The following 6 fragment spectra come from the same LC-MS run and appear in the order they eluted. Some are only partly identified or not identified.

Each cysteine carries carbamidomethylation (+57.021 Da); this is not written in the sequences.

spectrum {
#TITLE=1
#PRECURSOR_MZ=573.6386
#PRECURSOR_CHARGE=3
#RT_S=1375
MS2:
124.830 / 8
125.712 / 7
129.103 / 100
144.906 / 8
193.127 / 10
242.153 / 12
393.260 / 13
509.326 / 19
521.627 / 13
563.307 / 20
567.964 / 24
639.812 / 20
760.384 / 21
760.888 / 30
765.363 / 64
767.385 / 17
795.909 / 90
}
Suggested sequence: KALQAEQGKSDMERK (strong, 90%)
Modifications: none
Calculated mass: 1717.8781 Da
Peak annotations: 129.103 is y1-H2O; 242.153 is internal LQ; 563.307 is y4; 567.964 is parent-NH3^3; 639.812 is y11^2; 760.384 is y13^2; 760.888 is y13^2 isotope; 765.363 is y6; 795.909 is y14^2

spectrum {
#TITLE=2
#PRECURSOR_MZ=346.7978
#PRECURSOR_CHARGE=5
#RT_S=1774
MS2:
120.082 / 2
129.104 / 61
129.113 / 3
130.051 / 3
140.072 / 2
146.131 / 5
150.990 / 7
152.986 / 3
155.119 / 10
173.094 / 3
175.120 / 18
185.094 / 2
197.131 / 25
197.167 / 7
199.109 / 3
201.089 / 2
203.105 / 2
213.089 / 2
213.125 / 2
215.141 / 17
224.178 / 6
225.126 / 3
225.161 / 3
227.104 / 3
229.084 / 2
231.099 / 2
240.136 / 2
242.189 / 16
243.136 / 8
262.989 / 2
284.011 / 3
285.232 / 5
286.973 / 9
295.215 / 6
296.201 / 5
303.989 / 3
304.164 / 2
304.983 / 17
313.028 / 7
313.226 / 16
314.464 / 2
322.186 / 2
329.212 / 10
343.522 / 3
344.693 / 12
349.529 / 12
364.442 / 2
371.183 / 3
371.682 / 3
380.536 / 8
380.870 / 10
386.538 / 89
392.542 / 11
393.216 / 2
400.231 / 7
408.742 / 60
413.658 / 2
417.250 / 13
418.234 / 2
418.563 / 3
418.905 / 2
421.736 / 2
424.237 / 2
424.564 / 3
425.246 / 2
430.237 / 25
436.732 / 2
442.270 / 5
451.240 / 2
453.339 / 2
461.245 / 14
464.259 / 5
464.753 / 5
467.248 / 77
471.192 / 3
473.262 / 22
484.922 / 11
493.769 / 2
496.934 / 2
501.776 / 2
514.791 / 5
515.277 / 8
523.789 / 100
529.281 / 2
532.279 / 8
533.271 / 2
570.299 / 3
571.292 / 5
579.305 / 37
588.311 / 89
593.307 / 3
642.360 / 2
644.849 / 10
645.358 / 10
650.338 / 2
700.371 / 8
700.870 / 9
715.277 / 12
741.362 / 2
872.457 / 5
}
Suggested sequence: KIAELETEKRDLER (very strong, 99%)
Modifications: none
Calculated mass: 1728.9370 Da
Peak annotations: 129.113 is imm. R; 173.094 is internal AE-CO; 175.120 is y1; 201.089 is internal AE; 203.105 is internal ET-CO; 213.089 is internal ET-H2O; 213.125 is b4-NH3^2; 215.141 is internal EL-CO; 224.178 is b2-H2O; 225.126 is internal EL-H2O; 225.161 is b2-NH3; 231.099 is internal ET; 242.189 is b2; 243.136 is internal EL; 285.232 is a3; 295.215 is b3-H2O; 296.201 is b3-NH3; 304.164 is y2; 313.226 is b3; 344.693 is y5^2; 349.529 is y8^3; 392.542 is y9^3; 400.231 is b10^3; 408.742 is y6^2; 417.250 is y3; 425.246 is b4-NH3; 430.237 is y10^3; 442.270 is b4; 464.259 is y7-H2O^2; 464.753 is y7-NH3^2; 473.262 is y7^2; 496.934 is y12^3; 515.277 is y8-NH3^2; 523.789 is y8^2; 529.281 is internal EKRD; 532.279 is y4; 579.305 is y9-H2O^2; 588.311 is y9^2; 644.849 is y10^2; 700.371 is y11-H2O^2; 700.870 is y11-H2O^2 isotope

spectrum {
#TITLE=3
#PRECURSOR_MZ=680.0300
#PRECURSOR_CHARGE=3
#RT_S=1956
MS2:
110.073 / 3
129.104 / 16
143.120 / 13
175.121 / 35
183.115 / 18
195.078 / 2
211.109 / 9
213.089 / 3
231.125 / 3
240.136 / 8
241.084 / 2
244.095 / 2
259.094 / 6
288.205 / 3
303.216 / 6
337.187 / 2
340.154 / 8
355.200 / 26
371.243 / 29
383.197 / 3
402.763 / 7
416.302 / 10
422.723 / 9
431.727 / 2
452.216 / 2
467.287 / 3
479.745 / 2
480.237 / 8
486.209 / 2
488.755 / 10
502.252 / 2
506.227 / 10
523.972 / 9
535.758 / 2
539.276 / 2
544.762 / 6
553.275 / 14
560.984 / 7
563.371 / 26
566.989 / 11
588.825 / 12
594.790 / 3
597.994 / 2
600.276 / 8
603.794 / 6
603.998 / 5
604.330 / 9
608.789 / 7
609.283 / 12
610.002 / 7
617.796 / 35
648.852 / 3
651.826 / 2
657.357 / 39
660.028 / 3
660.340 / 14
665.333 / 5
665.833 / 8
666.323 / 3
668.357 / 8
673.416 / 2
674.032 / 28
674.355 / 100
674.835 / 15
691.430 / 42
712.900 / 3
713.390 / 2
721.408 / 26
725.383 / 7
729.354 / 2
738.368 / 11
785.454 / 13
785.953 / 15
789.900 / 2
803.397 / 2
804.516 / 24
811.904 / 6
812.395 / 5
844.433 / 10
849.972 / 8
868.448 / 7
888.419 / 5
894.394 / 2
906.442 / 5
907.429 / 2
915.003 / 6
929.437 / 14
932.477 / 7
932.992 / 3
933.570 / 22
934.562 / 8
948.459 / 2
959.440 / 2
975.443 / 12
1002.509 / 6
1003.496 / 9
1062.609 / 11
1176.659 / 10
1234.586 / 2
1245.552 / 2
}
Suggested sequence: [Gln->pyro-Glu]-QVEEKKHNEEIQFLKR (strong, 90%)
Modifications: cyclisation to pyroglutamate on the N-terminus
Calculated mass: 2037.0643 Da
Peak annotations: 110.073 is imm. H; 175.121 is y1; 183.115 is a2; 211.109 is b2; 241.084 is internal EE-H2O; 244.095 is internal NE; 259.094 is internal EE; 303.216 is y2; 340.154 is b3; 402.763 is y6^2; 416.302 is y3; 422.723 is b7-H2O^2; 431.727 is b7^2; 467.287 is y7^2; 479.745 is b8-H2O^2; 480.237 is b8-NH3^2; 488.755 is b8^2; 544.762 is b9-NH3^2; 553.275 is b9^2; 563.371 is y4; 566.989 is y13^3; 588.825 is y9^2; 608.789 is b10-H2O^2; 609.283 is b10-NH3^2; 610.002 is y14^3; 617.796 is b10^2; 648.852 is y10-NH3^2; 657.357 is y10^2; 665.333 is b11-H2O^2; 665.833 is b11-NH3^2; 674.032 is parent-H2O^3; 674.355 is parent-NH3^3; 691.430 is y5; 712.900 is y11-NH3^2; 721.408 is y11^2; 725.383 is b6; 729.354 is b12-H2O^2; 738.368 is b12^2; 785.454 is y12^2; 785.953 is y12^2 isotope; 803.397 is b13-NH3^2; 804.516 is y6; 811.904 is b13^2; 844.433 is b7-H2O; 849.972 is y13^2; 868.448 is b14^2; 932.477 is b15^2; 933.570 is y7; 1062.609 is y8; 1176.659 is y9; 1234.586 is b10

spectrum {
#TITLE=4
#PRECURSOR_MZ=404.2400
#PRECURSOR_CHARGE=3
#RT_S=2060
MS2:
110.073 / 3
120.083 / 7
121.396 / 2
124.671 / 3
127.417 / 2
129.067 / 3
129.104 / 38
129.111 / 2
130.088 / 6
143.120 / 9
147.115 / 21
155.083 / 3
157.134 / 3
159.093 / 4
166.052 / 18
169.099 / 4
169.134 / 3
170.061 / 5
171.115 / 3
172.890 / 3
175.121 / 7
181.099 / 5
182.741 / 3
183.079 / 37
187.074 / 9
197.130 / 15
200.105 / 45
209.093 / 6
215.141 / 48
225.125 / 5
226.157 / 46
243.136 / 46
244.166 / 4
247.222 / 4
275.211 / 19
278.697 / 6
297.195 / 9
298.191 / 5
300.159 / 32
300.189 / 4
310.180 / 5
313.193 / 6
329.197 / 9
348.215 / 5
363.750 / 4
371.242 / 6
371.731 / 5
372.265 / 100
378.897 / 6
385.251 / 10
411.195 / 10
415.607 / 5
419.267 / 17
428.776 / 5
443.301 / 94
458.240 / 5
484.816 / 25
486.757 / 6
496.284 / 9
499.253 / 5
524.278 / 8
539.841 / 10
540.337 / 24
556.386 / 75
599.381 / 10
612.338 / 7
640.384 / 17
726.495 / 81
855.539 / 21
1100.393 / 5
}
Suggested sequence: [Carbamyl]-AQLEGIIAPKK (strong, 90%)
Modifications: carbamylation on the N-terminus
Calculated mass: 1209.7081 Da
Peak annotations: 129.104 is y1-H2O; 130.088 is y1-NH3; 143.120 is internal GI-CO; 147.115 is y1; 169.099 is internal AP; 171.115 is internal GI; 187.074 is internal EG; 215.141 is internal LE-CO; 225.125 is internal LE-H2O; 226.157 is internal PK; 243.136 is internal LE; 275.211 is y2; 278.697 is y5^2; 297.195 is internal APK; 300.159 is internal LEG; 363.750 is y7^2; 372.265 is y3; 419.267 is y8-H2O^2; 443.301 is y4; 484.816 is y9^2; 539.841 is y10-H2O^2; 540.337 is y10-NH3^2; 556.386 is y5; 726.495 is y7; 855.539 is y8

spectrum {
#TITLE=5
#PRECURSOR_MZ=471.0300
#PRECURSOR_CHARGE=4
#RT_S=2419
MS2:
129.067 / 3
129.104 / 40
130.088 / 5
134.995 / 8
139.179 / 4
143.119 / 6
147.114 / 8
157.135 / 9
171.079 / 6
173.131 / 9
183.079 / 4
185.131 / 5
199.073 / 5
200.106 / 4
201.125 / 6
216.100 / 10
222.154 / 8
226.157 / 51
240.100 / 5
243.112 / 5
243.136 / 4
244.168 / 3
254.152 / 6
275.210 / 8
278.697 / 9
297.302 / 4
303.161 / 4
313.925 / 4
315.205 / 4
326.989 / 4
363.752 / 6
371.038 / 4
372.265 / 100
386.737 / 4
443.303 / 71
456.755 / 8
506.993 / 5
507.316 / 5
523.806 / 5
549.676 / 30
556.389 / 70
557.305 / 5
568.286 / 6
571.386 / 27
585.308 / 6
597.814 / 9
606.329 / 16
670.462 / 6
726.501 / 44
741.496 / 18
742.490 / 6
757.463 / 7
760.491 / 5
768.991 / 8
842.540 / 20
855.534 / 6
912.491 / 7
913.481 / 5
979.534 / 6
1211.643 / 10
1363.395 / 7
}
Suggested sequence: TNQQLKAQLEGIIAPKK via the M+1 peak (weak, 50%); else TNQQLKAQ[Deamidated]LEGIIAPKK (very weak, 25%); else TNQ[Deamidated]QLKAQLEGIIAPKK (very weak, 5%); else TNQQ[Deamidated]LKAQLEGIIAPKK (very weak, 5%)
Peak annotations (first sequence): 129.104 is y1-H2O; 130.088 is y1-NH3; 147.114 is y1; 157.135 is internal IA-CO; 185.131 is internal IA; 199.073 is b2-NH3; 200.106 is internal AQ; 216.100 is b2; 222.154 is y4^2; 226.157 is internal PK; 243.112 is internal NQ; 243.136 is internal LE; 275.210 is y2; 278.697 is y5^2; 363.752 is y7^2; 372.265 is y3; 443.303 is y4; 456.755 is b8^2; 556.389 is y5; 568.286 is b5-NH3; 585.308 is b5; 597.814 is b11-NH3^2; 606.329 is b11^2; 726.501 is y7; 768.991 is y14^2; 855.534 is y8; 912.491 is b8; 1211.643 is b11

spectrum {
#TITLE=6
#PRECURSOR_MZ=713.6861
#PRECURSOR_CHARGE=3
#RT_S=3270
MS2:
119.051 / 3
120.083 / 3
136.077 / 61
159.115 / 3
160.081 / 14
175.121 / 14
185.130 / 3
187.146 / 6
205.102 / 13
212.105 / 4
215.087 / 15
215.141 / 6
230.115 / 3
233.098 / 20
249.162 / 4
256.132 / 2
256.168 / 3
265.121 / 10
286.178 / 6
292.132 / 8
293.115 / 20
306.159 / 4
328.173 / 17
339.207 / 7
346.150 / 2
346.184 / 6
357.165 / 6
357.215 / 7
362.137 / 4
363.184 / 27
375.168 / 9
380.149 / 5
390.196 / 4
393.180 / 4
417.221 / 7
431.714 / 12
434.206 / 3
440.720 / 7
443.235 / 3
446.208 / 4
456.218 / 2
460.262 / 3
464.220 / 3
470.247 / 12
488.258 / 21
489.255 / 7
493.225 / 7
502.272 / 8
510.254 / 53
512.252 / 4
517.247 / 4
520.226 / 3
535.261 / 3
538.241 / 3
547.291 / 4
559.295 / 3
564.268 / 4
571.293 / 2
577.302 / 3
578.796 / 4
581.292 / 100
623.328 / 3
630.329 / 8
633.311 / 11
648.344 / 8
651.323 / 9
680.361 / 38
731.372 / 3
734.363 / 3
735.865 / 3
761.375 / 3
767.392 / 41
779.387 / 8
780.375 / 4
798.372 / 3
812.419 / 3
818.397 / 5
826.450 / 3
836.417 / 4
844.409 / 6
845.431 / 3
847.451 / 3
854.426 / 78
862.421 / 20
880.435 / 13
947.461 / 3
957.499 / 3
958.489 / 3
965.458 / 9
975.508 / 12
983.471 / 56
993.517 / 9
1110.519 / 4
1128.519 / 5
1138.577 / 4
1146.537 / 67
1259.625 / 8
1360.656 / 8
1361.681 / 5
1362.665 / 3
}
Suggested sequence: MTIAAYQTLYESSVAFGMR (very strong, 99%)
Modifications: none
Calculated mass: 2138.0176 Da
Peak annotations: 120.083 is imm. F; 136.077 is imm. Y; 175.121 is y1; 185.130 is internal IA; 187.146 is internal TI-CO; 205.102 is a2; 212.105 is internal QT-H2O; 215.087 is b2-H2O; 215.141 is internal TI; 230.115 is internal QT; 233.098 is b2; 256.168 is internal IAA; 265.121 is internal YE-CO; 286.178 is internal TIA; 292.132 is internal YQ; 293.115 is internal YE; 306.159 is y2; 328.173 is b3-H2O; 346.184 is b3; 357.215 is internal TIAA; 362.137 is internal YES-H2O; 363.184 is y3; 375.168 is internal YQT-H2O; 380.149 is internal YES; 393.180 is internal YQT; 417.221 is b4; 434.206 is internal AAYQ; 460.262 is a5; 464.220 is internal AYQT; 470.247 is b5-H2O; 488.258 is b5; 493.225 is y4-NH3; 510.254 is y4; 564.268 is y5-NH3; 581.292 is y5; 623.328 is a6; 633.311 is b6-H2O; 651.323 is b6; 680.361 is y6; 735.865 is y13-H2O^2; 761.375 is b7-H2O; 767.392 is y7; 779.387 is b7; 836.417 is y8-H2O; 854.426 is y8; 862.421 is b8-H2O; 880.435 is b8; 965.458 is y9-H2O; 975.508 is b9-H2O; 983.471 is y9; 993.517 is b9; 1128.519 is y10-H2O; 1138.577 is b10-H2O; 1146.537 is y10; 1259.625 is y11

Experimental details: Sample: Homo sapiens. The enzyme used for digestion was trypsin. Dissociation method: HCD.